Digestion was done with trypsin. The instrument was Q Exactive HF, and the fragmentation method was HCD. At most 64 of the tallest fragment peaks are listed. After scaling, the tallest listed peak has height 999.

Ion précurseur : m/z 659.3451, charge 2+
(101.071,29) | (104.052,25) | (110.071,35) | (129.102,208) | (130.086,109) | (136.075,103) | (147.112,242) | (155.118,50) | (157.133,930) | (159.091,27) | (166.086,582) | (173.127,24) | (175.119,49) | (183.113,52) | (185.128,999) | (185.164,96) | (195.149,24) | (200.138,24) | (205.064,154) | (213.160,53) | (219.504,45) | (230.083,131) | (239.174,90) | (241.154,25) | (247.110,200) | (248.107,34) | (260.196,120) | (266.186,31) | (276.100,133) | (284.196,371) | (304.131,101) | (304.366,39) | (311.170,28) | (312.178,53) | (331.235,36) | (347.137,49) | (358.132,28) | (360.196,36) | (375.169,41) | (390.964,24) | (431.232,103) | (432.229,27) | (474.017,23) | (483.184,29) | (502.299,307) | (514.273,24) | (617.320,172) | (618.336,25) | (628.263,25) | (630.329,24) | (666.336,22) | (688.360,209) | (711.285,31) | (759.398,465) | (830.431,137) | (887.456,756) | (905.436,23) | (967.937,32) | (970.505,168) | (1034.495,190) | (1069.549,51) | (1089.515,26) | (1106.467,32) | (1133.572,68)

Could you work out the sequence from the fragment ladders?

The precursor is at m/z 659.3451, its charge is 2+, and its neutral mass is 1316.676 Da.

Reading from the C-terminal end, the y series starts at water plus a proton (19.018):
y1 147.112: +128.094 = K
y2 260.196: +113.084 = L/I
y3 331.235: +71.039 = A
y5 502.299: +171.064 = possibly G + N
y6 617.320: +115.021 = D
y7 688.360: +71.040 = A
y8 759.398: +71.038 = A
y9 830.431: +71.033 = A
y10 887.456: +57.025 = G
y11 1034.495: +147.039 = M(+15.99)
y12 1133.572: +99.077 = V
From the final y ion to the full peptide (MH+): 184.11 = possibly A + L/I

b series, N-terminal end first, starting from the mass of a proton (1.007):
b2 185.128: +184.121 = possibly A + L/I
b3 284.196: +99.068 = V
b4 431.232: +147.036 = M(+15.99)
b(n) 630.329: +199.097 = possibly A + Q

So far the sequence reads [gap 184.121]VM(+15.99)GAAAD[gap 171.064]ALK, with masses in place of the unread parts. L stands for leucine or isoleucine, which have the same mass.

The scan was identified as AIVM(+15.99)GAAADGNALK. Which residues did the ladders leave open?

184.121 Da is AI, whose residues add up to 184.121.
171.064 Da is GN, whose residues add up to 171.064.
Whole peptide: calculated 1316.676 Da, measured 1316.676.

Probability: 99%
Identified fragments: 104.052 [imm M] | 129.102 [y1-H2O] | 130.086 [y1-NH3] | 147.112 [y1] | 157.133 [a2] | 185.128 [b2] | 185.164 [internal IV-CO] | 205.064 [internal M(+15.99)G] | 213.160 [internal IV] | 247.110 [internal VM(+15.99)] | 260.196 [y2] | 266.186 [b3-H2O] | 276.100 [internal M(+15.99)GA] | 284.196 [b3] | 304.131 [internal VM(+15.99)G] | 331.235 [y3] | 347.137 [internal M(+15.99)GAA] | 358.132 [internal ADGN] | 360.196 [internal IVM(+15.99)] | 375.169 [internal VM(+15.99)GA] | 431.232 [b4] | 502.299 [y5] | 617.320 [y6] | 630.329 [b7] | 688.360 [y7] | 759.398 [y8] | 830.431 [y9] | 887.456 [y10] | 1034.495 [y11] | 1133.572 [y12]